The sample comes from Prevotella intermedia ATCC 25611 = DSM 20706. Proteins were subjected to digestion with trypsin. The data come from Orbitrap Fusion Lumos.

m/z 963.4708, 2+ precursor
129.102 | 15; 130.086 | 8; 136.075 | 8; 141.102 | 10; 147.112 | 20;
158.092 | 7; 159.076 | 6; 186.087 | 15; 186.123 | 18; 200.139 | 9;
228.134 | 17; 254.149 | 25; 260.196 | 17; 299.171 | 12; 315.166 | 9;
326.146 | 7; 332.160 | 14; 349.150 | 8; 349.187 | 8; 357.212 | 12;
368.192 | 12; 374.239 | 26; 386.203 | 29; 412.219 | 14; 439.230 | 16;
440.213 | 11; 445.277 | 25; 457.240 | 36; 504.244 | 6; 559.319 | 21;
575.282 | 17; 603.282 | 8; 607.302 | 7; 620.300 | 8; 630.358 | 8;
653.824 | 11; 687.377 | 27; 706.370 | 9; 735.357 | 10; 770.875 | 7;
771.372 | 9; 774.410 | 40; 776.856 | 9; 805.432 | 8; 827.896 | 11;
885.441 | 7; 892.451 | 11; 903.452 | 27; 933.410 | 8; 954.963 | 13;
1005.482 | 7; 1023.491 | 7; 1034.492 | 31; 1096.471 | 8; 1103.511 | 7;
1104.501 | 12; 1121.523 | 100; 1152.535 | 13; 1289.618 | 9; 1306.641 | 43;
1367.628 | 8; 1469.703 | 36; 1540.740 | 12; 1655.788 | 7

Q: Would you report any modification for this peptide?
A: Yes. To be listed: carbamidomethylation on K7.

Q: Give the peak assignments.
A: [(147.112, "y1"), (260.196, "y2"), (374.239, "y3"), (445.277, "y4"), (559.319, "y5"), (630.358, "y6"), (687.377, "y7"), (774.410, "y8"), (903.452, "y9"), (1034.492, "y10"), (1121.523, "y11"), (1306.641, "y12"), (653.824, "y12^2+"), (1469.703, "y13"), (735.357, "y13^2+"), (1540.740, "y14"), (770.875, "y14^2+"), (827.896, "y15^2+"), (159.076, "b2"), (386.203, "b4"), (457.240, "b5"), (620.300, "b6"), (892.451, "b8"), (1023.491, "b9"), (1152.535, "b10"), (1367.628, "b13"), (776.856, "b15^2+"), (129.102, "y1-H2O"), (130.086, "y1-NH3"), (357.212, "y3-NH3"), (885.441, "y9-H2O"), (1103.511, "y11-H2O"), (1104.501, "y11-NH3"), (1289.618, "y12-NH3"), (254.149, "b3-H2O"), (368.192, "b4-H2O"), (439.230, "b5-H2O"), (440.213, "b5-NH3"), (603.282, "b6-NH3"), (1005.482, "b9-H2O"), (954.963, "prec-NH3^2+"), (158.092, "internal NA-CO"), (186.087, "internal NA"), (200.139, "internal LN-CO"), (228.134, "internal LN"), (299.171, "internal LNA"), (315.166, "internal SLN"), (349.150, "internal NAY"), (349.187, "internal YK[Carbamidomethyl]"), (136.075, "imm Y"), (771.372, "y14^2+ isotope")]

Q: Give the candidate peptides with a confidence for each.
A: ASLNAYK[Carbamidomethyl]SMESGANANLK
Estimated probability: 90%

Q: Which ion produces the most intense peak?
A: m/z 1121.523 is assigned as y11, that is, the last 11 residues (SMESGANANLK), charge 1+.